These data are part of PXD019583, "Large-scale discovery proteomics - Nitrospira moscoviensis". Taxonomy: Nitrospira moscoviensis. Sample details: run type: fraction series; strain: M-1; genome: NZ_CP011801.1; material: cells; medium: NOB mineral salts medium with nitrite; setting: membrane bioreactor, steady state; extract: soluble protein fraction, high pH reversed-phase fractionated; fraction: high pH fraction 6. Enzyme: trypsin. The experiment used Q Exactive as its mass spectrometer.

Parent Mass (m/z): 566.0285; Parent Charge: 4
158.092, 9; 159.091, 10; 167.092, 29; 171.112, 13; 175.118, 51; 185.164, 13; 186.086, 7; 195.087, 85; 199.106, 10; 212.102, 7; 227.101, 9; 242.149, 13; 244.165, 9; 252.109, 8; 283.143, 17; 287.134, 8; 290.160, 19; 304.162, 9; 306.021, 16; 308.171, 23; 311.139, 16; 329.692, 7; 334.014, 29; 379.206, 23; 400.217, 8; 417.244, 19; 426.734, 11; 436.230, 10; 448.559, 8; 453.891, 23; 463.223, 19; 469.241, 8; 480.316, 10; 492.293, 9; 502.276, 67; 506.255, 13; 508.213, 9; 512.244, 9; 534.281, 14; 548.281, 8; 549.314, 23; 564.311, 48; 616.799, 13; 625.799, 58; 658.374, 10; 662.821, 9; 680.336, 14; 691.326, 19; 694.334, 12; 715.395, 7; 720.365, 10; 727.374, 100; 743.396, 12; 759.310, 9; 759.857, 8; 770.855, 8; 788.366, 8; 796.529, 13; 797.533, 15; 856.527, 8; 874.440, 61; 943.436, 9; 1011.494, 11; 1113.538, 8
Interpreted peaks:
ion	m/z
y1-NH3	158.092
a2	167.092
int GL	171.112
y1	175.118
b2	195.087
int PT	199.106
int GLA	242.149
int GHG	252.109
int FY-CO	283.143
y2-NH3	287.134
b3-H2O	290.160
y2	304.162
b3	308.171
int FY	311.139
b4	379.206
y3-NH3	400.217
y3	417.244
b14^3	463.223
b10^2	469.241
b5	492.293
y7^2	506.255
b15^3	512.244
b6	549.314
y4	564.311
b13-H2O^2	616.799
b13^2	625.799
y10^2	662.821
y11^2	691.326
b14^2	694.334
a8	715.395
y5	727.374
b8	743.396
y12^2	759.857
y13^2	788.366
y6	874.440
y7	1011.494
Best match: HGLAIGHGHGPTDHFYFLER - secure
Modified residues: none; Molecular formula: C104H145N31O27; Intensity explained: 68%; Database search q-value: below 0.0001; Protein: hydroxymethylpyrimidine kinase (thiD, A0A0K2G988); Protein positions: 247-266; Protein's organism: Nitrospira moscoviensis; Order not shown by the fragments: H1-G2, P11-D13